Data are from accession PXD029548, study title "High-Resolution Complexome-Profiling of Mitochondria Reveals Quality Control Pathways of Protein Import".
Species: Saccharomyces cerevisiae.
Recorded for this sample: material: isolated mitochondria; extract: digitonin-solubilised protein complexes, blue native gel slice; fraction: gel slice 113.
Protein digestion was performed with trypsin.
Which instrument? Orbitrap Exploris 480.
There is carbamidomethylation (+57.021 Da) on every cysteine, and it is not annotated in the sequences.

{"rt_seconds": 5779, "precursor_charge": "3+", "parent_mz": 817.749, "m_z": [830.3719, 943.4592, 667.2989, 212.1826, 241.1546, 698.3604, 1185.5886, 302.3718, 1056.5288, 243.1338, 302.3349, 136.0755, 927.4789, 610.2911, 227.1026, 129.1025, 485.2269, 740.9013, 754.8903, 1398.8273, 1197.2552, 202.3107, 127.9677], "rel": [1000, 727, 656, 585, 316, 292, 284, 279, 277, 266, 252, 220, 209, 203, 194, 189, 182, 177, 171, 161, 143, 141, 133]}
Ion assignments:
129.10  y1-H2O
136.08  immonium Y
227.10  internal PE
241.15  b2
243.13  internal IE
485.23  b4
610.29  y5
667.30  y6
698.36  b12 2+
754.89  b13 2+
830.37  y7
927.48  b8
943.46  y8
1056.53  y9
1185.59  y10
Rank 1: [+27.9949]-VIEDAKKDPELEILYGGQYDK
Match confidence: 0.35
Other possibilities: none of these (confidence 0.65)
Measured neutral mass: 2450.225 Da